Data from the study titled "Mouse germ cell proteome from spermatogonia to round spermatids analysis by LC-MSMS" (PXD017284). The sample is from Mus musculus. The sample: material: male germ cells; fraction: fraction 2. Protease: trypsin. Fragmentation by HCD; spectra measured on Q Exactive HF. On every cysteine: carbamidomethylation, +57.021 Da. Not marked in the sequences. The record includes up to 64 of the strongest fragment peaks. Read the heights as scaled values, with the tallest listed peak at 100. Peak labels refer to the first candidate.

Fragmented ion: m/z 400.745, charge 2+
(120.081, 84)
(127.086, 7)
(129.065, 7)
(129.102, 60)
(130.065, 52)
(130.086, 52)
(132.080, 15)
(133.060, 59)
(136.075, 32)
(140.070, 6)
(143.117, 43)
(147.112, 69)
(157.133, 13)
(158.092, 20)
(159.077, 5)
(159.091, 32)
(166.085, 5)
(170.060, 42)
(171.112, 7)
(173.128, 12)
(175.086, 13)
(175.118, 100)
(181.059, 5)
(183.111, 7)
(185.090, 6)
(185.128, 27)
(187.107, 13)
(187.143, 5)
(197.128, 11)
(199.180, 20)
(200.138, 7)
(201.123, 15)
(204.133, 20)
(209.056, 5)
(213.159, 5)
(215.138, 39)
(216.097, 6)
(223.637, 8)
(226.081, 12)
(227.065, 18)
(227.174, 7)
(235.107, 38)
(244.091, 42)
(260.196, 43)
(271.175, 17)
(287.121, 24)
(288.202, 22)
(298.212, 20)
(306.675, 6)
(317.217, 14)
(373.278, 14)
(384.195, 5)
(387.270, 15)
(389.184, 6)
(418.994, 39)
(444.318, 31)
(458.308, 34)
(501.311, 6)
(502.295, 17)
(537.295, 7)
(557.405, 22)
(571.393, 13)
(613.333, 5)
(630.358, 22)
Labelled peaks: 129.102 [y(1)-H2O], 130.086 [y(1)-NH3], 147.112 [y(1)], 216.097 [a(2)], 226.081 [b(2)-H2O], 227.065 [b(2)-NH3], 244.091 [b(2)], 260.196 [y(2)], 298.212 [LAL internal], 373.278 [y(3)], 444.318 [y(4)], 557.405 [y(5)]
Putative peptide: DQLALLK, probability 95%
PTMs: none
Chemical formula: C36H65N9O11
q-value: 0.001
Neutral mass: 799.475 Da
Residues the ladder does not order: D1-Q2